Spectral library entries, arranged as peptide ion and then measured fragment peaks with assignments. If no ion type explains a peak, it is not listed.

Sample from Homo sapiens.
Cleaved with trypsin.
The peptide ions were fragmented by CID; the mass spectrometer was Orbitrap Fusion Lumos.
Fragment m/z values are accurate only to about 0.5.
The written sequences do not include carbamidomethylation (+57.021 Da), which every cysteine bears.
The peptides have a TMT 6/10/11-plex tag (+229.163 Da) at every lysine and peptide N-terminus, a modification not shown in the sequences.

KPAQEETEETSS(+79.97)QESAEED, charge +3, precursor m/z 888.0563
	m=294.22 i=5 "b1++"
	m=374.03 i=3 "y3-H2O+"
	m=392.12 i=3 "y3+"
	m=506.81 i=4 "b5++"
	m=532.21 i=2 "y5-H2O+"
	m=550.07 i=7 "y5+"
	m=551.06 i=3 "y5+ iso1"
	m=571.52 i=14 "b6++"
	m=622.05 i=14 "b7++"
	m=686.58 i=34 "b8++"
	m=751.11 i=54 "b9++"
	m=790.29 i=14 "y7-NH3+"
	m=801.35 i=58 "b10++"
	m=836.17 i=11 "b11-H2O++"
	m=845.12 i=27 "b11++"
	m=876.22 i=15 "y8-H3PO4+"
	m=879.50 i=10 "b12-H3PO4++"
	m=943.70 i=7 "b13-H3PO4++"
	m=974.41 i=10 "y8+"
	m=992.79 i=21 "b13++"
	m=1008.02 i=5 "b14-H3PO4++"
	m=1057.18 i=54 "b14++"
	m=1087.46 i=29 "b16-H3PO4++"
	m=1091.64 i=9 "b15-H2O++"
	m=1100.40 i=9 "b15++"
	m=1136.29 i=56 "b16++"
	m=1162.30 i=8 "y10+"
	m=1163.37 i=4 "y10+ iso1"
	m=1200.85 i=100 "b17++"
	m=1291.47 i=4 "y11+"
	m=1292.33 i=3 "y11+ iso1"
	m=1420.53 i=4 "y12+"
	m=1421.42 i=2 "y12+ iso1"
Est. probability: 0.85
Alternative assignments: KPAQEETEETS(+79.97)SQESAEED - 0.10

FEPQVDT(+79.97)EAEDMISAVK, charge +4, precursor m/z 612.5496
	m=317.55 i=12 "y4++"
	m=376.41 i=100 "y1+"
	m=377.46 i=26 "y1+ iso1"
	m=475.43 i=94 "y2+"
	m=476.48 i=33 "y2+ iso1"
	m=506.30 i=18 "b2+"
	m=507.38 i=8 "b2+ iso1"
	m=546.38 i=20 "y3+"
	m=547.43 i=8 "y3+ iso1"
	m=561.37 i=8 "y8++"
	m=579.68 i=41 "b8-H3PO4++"
	m=596.93 i=50 "y9++"
	m=633.34 i=36 "y4+"
	m=664.19 i=58 "b9++"
	m=728.71 i=21 "b10++ or y5-H2O+"
	m=731.34 i=17 "b4+"
	m=786.27 i=71 "b11++"
	m=951.84 i=11 "b14++"
	m=978.13 i=15 "b15-H2O++"
Est. probability: 0.99